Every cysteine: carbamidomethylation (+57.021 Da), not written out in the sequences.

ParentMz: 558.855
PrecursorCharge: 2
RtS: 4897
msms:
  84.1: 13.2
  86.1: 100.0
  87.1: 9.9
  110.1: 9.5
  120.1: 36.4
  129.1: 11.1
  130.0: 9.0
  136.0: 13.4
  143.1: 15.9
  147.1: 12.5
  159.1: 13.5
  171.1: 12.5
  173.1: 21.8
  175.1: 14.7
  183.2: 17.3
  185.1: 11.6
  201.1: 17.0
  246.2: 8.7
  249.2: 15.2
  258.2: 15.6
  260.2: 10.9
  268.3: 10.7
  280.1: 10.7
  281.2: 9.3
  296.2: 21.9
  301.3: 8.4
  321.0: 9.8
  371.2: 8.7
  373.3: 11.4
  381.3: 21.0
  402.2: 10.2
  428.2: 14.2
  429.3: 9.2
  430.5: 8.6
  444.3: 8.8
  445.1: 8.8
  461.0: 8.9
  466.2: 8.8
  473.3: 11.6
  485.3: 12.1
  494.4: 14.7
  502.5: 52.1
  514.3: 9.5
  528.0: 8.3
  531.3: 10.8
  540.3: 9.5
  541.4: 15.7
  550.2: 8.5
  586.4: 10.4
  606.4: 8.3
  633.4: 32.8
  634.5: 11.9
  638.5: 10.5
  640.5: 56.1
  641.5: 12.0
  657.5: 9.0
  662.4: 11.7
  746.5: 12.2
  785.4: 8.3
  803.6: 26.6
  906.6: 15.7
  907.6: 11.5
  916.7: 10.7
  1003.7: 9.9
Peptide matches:
- LSLYPAVLLK | almost certain, 99%
Modifications: none; Elemental formula: C55H93N11O13; Share of listed intensity explained: 33%; Cleavages seen: 7 of 9; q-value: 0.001; Source protein: General transcription factor IIH subunit 4 (GTF2H4, S8G4F6); Species: Toxoplasma gondii; Precursor neutral mass: 1115.695 Da; Order taken from the database: P5-V7
Fragment matches:
129.1 y1-H2O
136.0 immonium Y
147.1 y1
173.1 a2
183.2 b2-H2O
201.1 b2
260.2 y2
296.2 b3-H2O
321.0 y6++
373.3 y3
502.5 y9++
550.2 parent-H2O++
640.5 y6
641.5 y6 isotope
803.6 y7
916.7 y8
1003.7 y9

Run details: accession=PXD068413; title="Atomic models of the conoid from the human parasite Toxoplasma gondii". Species sampled: Toxoplasma gondii. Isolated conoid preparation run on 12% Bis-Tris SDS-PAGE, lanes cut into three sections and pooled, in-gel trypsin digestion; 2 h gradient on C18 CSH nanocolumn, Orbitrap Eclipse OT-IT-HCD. The proteins were cleaved with trypsin. Instrument of acquisition: Orbitrap Eclipse. Fragment tolerance: 0.5 m/z.